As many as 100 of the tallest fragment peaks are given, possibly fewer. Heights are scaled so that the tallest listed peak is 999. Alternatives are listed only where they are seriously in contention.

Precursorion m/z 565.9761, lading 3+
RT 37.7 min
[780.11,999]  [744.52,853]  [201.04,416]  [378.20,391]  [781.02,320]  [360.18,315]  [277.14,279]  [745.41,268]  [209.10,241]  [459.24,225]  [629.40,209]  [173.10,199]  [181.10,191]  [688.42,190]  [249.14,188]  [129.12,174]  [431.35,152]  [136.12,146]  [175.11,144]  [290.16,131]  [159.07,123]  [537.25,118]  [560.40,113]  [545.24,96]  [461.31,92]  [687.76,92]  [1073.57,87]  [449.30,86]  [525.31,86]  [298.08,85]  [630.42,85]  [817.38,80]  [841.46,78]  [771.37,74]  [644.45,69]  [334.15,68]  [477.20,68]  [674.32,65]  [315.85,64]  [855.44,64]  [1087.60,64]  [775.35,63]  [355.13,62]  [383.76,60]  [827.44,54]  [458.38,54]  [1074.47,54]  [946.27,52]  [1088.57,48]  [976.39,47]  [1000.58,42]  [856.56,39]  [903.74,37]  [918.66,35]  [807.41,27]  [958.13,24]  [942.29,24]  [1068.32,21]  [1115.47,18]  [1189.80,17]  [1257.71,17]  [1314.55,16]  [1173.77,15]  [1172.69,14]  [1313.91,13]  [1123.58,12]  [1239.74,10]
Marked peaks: 175.11: y1+, 458.38: y4+, 545.24: y5+, 644.45: y6+, 1000.58: y9+, 1087.60: y10+, 687.76: y12++, 459.24: y12+++, 744.52: y13++, 780.11: y14++, 209.10: b2+, 461.31: b8++, 181.10: a2+, 560.40: precursor-H2O+++, 1088.57: y10+ iso1
Top candidate: HAIMRSPQMVSAIVR, secure, 99%
Calculated monoisotopic mass: 1694.9072 Da; Precursor error: -0.5 ppm; Share of listed intensity explained: 38%; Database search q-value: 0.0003

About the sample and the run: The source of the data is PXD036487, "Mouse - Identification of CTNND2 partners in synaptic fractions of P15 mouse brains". The sample material stems from Mus musculus. Sample details: strain: Swiss; material: brain synaptic membrane fraction; time: postnatal day 15. Protease used: trypsin. Fragment spectra were generated by HCD and measured on Orbitrap Fusion. Fragment masses are of low resolution, good to about 0.5 m/z.